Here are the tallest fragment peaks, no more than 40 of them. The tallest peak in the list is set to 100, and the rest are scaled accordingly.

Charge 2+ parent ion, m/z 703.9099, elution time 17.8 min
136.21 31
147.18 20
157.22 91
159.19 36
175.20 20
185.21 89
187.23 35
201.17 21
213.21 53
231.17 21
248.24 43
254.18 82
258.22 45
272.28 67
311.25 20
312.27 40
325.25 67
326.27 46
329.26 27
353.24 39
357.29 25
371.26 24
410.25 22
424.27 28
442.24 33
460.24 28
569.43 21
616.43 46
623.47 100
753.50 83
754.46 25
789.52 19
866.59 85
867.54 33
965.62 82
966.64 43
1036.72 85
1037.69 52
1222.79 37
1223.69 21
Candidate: ALSVAVIHRPDTK
ID confidence: 0.99
Mods: none
Formula: C62H107N19O18
Theoretical neutral mass: 1405.8041 Da
Share of listed intensity explained: 65%
Backbone bonds with an ion: 10 of 12
Source protein: Hexamerin 70b (Hex70b, Q6J4Q1)
Taxon: Apis mellifera
Precursor neutral mass: 1405.805 Da
Marked peaks:
157.22: a(2)
185.21: b(2)
1036.72: y(9)
866.59: y(7)
753.50: y(6)
965.62: y(8)
254.18: b(3)-H2O
272.28: b(3)
1037.69: y(9) M+1
616.43: y(5)
248.24: y(2)
966.64: y(8) M+1
353.24: b(4)-H2O
1222.79: y(11)
442.24: b(5)
867.54: y(7) M+1
460.24: y(4)
424.27: b(5)-H2O
754.46: y(6) M+1
371.26: b(4)
231.17: y(2)-NH3
1223.69: y(11) M+1
147.18: y(1)

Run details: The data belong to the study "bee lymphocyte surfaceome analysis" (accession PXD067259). Sample species: Apis mellifera. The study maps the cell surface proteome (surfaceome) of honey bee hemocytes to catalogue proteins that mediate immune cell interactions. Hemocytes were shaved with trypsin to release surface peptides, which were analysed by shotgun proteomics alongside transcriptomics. The enzyme used for digestion was trypsin. Run on Orbitrap Exploris 240, fragmented with HCD. Fragment m/z values are accurate only to about 0.5.